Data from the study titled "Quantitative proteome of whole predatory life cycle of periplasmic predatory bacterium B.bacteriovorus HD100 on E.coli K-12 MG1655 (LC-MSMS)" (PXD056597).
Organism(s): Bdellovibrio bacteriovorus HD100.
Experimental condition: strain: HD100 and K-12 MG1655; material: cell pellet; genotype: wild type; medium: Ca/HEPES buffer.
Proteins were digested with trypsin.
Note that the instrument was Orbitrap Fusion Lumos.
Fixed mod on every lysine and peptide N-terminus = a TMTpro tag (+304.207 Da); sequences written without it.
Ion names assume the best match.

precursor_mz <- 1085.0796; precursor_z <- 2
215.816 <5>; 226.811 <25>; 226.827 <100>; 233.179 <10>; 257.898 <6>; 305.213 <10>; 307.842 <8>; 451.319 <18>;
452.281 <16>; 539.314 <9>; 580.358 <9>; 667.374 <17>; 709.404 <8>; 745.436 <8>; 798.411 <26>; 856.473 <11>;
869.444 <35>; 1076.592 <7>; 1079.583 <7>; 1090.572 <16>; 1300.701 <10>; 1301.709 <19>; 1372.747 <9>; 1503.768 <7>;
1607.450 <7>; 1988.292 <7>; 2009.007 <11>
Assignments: 451.319 y1; 580.358 y2; 709.404 y3; 856.473 y4; 1090.572 y6; 1300.701 y8; 452.281 b1; 539.314 b2; 667.374 b3; 798.411 b4; 869.444 b5; 1079.583 b7; 305.213 cleaved tag
Possible peptides: {"FSQMAPISFFEEK": "99%"}
Chemical formula: C89[13C]14H155N17[15N]4O27S
Precursor error: -1.2 ppm
Explained intensity: 46%
Organism: Bdellovibrio bacteriovorus
Measured neutral mass: 2168.145 Da
Order taken from the database: P6-I7, S8-F9